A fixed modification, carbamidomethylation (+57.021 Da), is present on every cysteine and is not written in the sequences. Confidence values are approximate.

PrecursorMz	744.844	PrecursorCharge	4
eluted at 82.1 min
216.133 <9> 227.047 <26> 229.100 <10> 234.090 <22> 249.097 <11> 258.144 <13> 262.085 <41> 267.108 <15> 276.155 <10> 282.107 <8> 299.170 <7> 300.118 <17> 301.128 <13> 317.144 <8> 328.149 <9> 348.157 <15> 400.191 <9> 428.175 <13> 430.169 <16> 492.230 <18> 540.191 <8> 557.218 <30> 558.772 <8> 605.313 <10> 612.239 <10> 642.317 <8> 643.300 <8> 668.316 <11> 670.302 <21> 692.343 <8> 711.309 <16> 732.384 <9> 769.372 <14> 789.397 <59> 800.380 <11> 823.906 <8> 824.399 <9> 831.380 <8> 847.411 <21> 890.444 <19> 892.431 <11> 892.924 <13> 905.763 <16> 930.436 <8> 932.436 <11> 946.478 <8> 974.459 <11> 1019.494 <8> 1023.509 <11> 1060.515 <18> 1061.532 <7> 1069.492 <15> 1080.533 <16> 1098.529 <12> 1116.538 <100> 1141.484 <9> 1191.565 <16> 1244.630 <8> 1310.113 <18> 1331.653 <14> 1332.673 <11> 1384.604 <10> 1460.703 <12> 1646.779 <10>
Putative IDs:
1. TCPSDQEIVYHWESKPETPSLSEEK | 99%
Modifications: only the fixed ones | Calculated mass: 2975.3495 Da | Bonds covered: 14 of 24 | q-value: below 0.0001 | Organism: Mytilus edulis | Measured neutral mass: 2975.347 Da
Fragment ions: int(SK) 216.133 | a2 234.090 | y2-H2O 258.144 | b2 262.085 | y2 276.155 | int(PSD-H2O) 282.107 | int(PSD) 300.118 | int(YH) 301.128 | int(PET) 328.149 | int(PSDQ) 428.175 | y4 492.230 | int(PSDQE) 557.218 | y10^2 558.772 | y5 605.313 | int(PSDQEI) 670.302 | y6 692.343 | y7 789.397 | y14^2 823.906 | y8 890.444 | y15^2 892.431 | y23^3 905.763 | y9 1019.494 | y10-H2O 1098.529 | y10 1116.538 | y11 1244.630 | y12 1331.653 | y13 1460.703 | y14 1646.779
Likely also present: VAQMNVDLSVEER, 2+, precursor 745.37. Ions: b3 299.170 | y6 732.384 | y7 847.411 | y8 946.478 | y10 1191.565

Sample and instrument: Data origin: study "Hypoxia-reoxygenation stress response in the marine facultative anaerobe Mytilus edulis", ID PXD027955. Sample organism: Mytilus edulis. The sample: material: digestive gland mitochondria; extract: phosphoprotein enrichment; treatment: hypoxia-reoxygenation (10 min anoxia, 15 min reoxygenation). The enzyme used for digestion was trypsin. Instrument for these spectra: Q Exactive.